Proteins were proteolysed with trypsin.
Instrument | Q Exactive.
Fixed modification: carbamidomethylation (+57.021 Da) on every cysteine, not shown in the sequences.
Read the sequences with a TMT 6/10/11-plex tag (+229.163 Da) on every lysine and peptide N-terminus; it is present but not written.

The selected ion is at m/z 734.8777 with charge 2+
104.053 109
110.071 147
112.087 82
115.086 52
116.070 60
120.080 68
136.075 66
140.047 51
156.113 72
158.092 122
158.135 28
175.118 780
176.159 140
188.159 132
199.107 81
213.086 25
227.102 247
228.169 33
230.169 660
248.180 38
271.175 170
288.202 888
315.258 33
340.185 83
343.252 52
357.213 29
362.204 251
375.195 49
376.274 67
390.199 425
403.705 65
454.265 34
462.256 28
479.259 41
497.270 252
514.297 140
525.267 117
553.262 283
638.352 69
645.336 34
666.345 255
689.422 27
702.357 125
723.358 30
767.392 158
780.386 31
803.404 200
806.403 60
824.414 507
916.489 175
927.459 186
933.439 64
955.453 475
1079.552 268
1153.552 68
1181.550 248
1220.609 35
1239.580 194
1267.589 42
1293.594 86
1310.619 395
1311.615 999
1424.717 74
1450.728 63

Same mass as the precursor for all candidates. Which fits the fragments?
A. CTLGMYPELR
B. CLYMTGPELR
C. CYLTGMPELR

The answer is C. The b and y ions that match come to 7 for A, 9 for B and 15 for C.

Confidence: very strong
Fragment assignments: 104.05 [imm. M], 112.09 [imm. R-NH3], 136.08 [imm. Y], 158.09 [y1-NH3], 175.12 [y1], 199.11 [internal PE-CO], 227.10 [internal PE], 230.17 [tag ion], 271.18 [y2-NH3], 288.20 [y2], 340.19 [internal PEL], 362.20 [a1], 390.20 [b1], 497.27 [y4-NH3], 514.30 [y4], 525.27 [a2], 553.26 [b2], 638.35 [a3], 645.34 [y5], 666.35 [b3], 702.36 [y6], 767.39 [b4], 803.40 [y7], 806.40 [b5-H2O], 824.41 [b5], 916.49 [y8], 927.46 [a6], 955.45 [b6], 1079.55 [y9], 1153.55 [a8], 1181.55 [b8]